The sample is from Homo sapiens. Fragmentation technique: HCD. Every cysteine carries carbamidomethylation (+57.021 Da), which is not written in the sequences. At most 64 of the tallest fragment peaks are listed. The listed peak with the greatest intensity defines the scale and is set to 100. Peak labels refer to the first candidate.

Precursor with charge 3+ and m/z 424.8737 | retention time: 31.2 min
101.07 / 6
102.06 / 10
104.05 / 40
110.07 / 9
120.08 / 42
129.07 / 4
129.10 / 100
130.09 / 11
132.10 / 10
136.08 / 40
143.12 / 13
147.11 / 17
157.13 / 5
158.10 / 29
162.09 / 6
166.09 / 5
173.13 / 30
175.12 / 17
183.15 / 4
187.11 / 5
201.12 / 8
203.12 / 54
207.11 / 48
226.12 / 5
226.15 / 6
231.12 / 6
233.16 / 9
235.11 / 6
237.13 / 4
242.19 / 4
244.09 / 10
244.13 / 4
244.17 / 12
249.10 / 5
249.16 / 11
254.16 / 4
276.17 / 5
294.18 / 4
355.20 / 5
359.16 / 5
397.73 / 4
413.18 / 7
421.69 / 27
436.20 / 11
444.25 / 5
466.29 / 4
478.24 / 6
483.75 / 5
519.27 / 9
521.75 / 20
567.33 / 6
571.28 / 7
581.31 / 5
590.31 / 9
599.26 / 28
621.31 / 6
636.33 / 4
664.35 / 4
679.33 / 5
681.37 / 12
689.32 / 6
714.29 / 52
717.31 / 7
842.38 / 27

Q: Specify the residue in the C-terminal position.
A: Arginine [R].

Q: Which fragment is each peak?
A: 175.12 = y1, 276.17 = y2, 436.20 = y3, 599.26 = y4, 714.29 = y5, 842.38 = y6, 421.69 = y6^2, 478.24 = y7^2, 521.75 = y8^2, 231.12 = b2, 413.18 = y6-NH3^2, 203.12 = a2, 444.25 = internal-SLKD, 104.05 = imm(M), 136.08 = imm(Y)

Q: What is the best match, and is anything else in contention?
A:
#1 MVSLKDYCTR, 99%

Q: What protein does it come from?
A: Heat shock protein HSP 90-alpha (HSP90AA1, P07900), residues 474 to 483.